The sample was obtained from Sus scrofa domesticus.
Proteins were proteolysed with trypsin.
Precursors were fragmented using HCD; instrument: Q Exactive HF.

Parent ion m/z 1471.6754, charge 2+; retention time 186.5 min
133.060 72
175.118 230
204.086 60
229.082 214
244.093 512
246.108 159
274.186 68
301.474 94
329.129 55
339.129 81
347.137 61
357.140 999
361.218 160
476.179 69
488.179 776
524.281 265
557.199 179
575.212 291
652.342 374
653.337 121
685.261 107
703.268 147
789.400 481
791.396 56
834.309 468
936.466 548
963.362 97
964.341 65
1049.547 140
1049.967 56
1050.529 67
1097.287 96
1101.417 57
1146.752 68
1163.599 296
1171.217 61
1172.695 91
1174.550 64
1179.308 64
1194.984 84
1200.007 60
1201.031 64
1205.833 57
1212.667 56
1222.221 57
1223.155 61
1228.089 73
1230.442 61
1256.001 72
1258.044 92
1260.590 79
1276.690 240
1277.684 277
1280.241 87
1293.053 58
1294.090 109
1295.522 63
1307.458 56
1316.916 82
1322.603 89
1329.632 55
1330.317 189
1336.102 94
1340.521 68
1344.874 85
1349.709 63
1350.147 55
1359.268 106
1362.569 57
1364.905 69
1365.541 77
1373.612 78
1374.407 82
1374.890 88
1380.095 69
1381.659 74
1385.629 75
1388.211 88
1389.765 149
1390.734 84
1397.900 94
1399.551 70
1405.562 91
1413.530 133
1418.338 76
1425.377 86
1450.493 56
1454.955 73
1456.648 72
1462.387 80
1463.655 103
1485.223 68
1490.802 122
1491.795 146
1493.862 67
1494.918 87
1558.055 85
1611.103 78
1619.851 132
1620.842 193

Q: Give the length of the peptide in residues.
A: Peptide length = 24 residues.

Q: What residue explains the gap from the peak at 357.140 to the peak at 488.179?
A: A gap of 131.039 fits methionine (M), residue mass 131.040.

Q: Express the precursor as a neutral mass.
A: Neutral mass = 2 × (m/z − 1.00728) = 2941.336 Da.

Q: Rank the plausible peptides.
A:
1) (+42.01)-ADQMSQMEC(+57.02)SIETIINIFHQYSVR, near certain

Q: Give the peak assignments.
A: 175.118: y1 | 229.082: b2 | 244.093: DQ internal | 274.186: y2 | 329.129: QMS-18 internal | 339.129: b3-18 | 347.137: QMS internal | 357.140: b3 | 361.218: y3 | 476.179: SQME internal | 488.179: b4 | 524.281: y4 | 557.199: b5-18 | 575.212: b5 | 652.342: y5 | 685.261: b6-18 | 703.268: b6 | 789.400: y6 | 834.309: b7 | 936.466: y7 | 963.362: b8 | 1049.547: y8 | 1163.599: y9 | 1201.031: b20-18(2+) | 1228.089: y20(2+) | 1276.690: y10 | 1277.684: y10 iso1 | 1389.765: y11 | 1490.802: y12 | 1491.795: y12 iso1 | 1619.851: y13 | 1620.842: y13 iso1

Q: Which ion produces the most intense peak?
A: The signal at m/z 357.140 corresponds to b3, namely the first 3 residues (ADQ), charge 1+.